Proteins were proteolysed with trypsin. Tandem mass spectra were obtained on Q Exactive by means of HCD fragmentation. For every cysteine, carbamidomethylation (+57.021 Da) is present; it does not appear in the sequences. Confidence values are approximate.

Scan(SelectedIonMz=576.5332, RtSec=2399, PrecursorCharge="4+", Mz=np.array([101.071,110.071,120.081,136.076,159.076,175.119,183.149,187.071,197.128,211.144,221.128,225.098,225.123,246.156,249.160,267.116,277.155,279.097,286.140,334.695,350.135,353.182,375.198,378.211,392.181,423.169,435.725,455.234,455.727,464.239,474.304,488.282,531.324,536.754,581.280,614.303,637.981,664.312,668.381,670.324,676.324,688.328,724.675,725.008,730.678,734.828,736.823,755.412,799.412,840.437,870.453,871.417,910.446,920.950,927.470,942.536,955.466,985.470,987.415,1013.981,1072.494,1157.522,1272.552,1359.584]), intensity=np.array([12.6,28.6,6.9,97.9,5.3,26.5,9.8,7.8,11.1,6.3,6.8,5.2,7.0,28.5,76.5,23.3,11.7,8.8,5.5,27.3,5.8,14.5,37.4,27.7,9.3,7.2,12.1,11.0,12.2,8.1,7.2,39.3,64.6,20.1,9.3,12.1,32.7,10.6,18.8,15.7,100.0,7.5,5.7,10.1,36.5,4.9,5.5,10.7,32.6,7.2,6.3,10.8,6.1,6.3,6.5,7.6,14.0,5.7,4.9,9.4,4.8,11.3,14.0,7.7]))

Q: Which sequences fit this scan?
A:
1. LYDAVLRGPMDSDDSHGSVLR	almost certain, 99%

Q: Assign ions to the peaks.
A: 110.071 (imm(H)) | 136.076 (imm(Y)) | 159.076 (internal DA-CO) | 175.119 (y1) | 187.071 (internal DA) | 225.098 (internal SH) | 249.160 (a2) | 277.155 (b2) | 279.097 (internal YD) | 286.140 (internal DAV) | 334.695 (y6^2+) | 350.135 (internal YDA) | 378.211 (y7^2+) | 392.181 (b3) | 435.725 (y8^2+) | 474.304 (y4) | 531.324 (y5) | 536.754 (y10^2+) | 581.280 (y16^3+) | 614.303 (y17^3+) | 637.981 (y18^3+) | 668.381 (y6) | 676.324 (y19^3+) | 730.678 (y20^3+) | 736.823 (y14^2+) | 755.412 (y7) | 871.417 (y16^2+) | 920.950 (y17^2+) | 985.470 (y9) | 1013.981 (y19^2+) | 1072.494 (y10)

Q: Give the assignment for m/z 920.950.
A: The signal at m/z 920.950 is annotated y17^2+: the last 17 residues (VLRGPMDSDDSHGSVLR), charge 2+.

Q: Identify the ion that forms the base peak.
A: The peak at m/z 676.324 is y19^3+: the last 19 residues (DAVLRGPMDSDDSHGSVLR), charge 3+.